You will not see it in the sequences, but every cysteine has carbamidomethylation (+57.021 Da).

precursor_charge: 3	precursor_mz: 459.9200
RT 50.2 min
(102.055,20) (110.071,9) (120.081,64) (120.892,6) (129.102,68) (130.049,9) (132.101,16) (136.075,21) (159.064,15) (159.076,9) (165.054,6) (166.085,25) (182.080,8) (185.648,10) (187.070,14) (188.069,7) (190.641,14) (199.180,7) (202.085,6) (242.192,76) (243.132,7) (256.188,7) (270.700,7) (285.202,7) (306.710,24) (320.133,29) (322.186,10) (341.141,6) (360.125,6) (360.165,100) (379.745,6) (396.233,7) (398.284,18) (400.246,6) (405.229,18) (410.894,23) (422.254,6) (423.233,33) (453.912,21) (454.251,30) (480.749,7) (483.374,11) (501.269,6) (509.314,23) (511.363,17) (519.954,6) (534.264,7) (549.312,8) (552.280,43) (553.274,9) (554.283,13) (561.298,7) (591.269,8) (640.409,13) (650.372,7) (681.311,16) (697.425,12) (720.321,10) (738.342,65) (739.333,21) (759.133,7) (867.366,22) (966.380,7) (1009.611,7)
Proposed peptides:
1. RKLLEGEETRF (prob. 0.99)
Formula: C60H100N18O19 | Theoretical neutral mass: 1376.7412 Da | Bond coverage: 9 of 10 | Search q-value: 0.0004 | Neutral mass: 1376.738 Da | Stretches of unproven order: R1-K2
Fragment ions: immonium E (102.055), immonium F (120.081), y1 (166.085), b3-H2O++ (190.641), b4++ (256.188), b2 (285.202), y2 (322.186), b3 (398.284), y3 (423.233), precursor-H2O+++ (453.912), precursor-H2O+++ isotope (454.251), a4 (483.374), b4 (511.363), y4-H2O (534.264), y4 (552.280), b5 (640.409), y5 (681.311), b6 (697.425), y6-H2O (720.321), y6 (738.342)

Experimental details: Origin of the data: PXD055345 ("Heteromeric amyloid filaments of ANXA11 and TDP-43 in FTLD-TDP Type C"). This one is from Homo sapiens. Digest: chymotrypsin. Fragmentation was carried out by HCD, with Q Exactive Plus as the instrument.